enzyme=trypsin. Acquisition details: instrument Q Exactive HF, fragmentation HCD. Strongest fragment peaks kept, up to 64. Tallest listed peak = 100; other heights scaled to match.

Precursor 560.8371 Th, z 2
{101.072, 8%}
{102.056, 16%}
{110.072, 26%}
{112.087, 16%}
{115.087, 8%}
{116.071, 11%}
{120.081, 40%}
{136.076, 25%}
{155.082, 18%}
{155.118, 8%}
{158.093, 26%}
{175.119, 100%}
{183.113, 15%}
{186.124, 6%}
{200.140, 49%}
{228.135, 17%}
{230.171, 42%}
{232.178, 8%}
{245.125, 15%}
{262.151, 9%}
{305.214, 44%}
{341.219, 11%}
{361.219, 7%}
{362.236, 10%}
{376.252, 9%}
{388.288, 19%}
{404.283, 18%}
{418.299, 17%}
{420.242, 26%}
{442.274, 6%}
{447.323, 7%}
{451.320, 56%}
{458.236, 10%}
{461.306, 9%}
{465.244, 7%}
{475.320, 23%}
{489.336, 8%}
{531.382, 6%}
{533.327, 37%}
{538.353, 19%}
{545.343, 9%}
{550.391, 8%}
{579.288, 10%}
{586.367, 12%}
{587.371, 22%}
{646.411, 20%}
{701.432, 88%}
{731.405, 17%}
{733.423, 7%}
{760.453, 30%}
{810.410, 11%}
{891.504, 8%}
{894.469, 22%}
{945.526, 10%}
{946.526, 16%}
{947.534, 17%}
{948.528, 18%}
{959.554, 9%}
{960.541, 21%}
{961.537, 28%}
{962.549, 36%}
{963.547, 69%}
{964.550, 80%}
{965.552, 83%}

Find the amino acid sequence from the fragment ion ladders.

In neutral form, the 2+ precursor at m/z 560.8371 has a mass of 1119.660 Da.

Reading from the C-terminal end, the y series starts at water plus a proton (19.018):
y1 175.119: +156.101 = R
y2 262.151: +87.032 = S
y3 361.219: +99.068 = V
y 701.432: +340.213 = a gap that this step does not resolve
Remaining mass between the last y ion and MH+: 419.23 = D with the terminal +304.21

b series, reading in from the N-terminus, initial value a proton (1.007):
b1 420.242: +419.235 = D with the terminal +304.21
b2 533.327: +113.085 = L/I
b3 646.411: +113.084 = L/I
b4 760.453: +114.042 = N
Delta mass, final b ion to full peptide (MH+ minus water): 342.20 = a gap that this step does not resolve

(tmtpro)-DLLNVSR is the matched peptide, and its calculated mass is 1119.657 Da. Caveat: nothing in these steps tells L from I.

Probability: 0.99
Identified fragments:
| m/z | ion |
|---|---|
| 175.119 | y1+ |
| 262.151 | y2+ |
| 361.219 | y3+ |
| 701.432 | y6+ |
| 420.242 | b1+ |
| 533.327 | b2+ |
| 646.411 | b3+ |
| 760.453 | b4+ |
| 158.093 | y1-NH3+ |
| 245.125 | y2-NH3+ |
| 458.236 | y4-NH3+ |
| 341.219 | int LLN |
| 112.087 | Imm-R-NH3 |
| 305.214 | intact tag |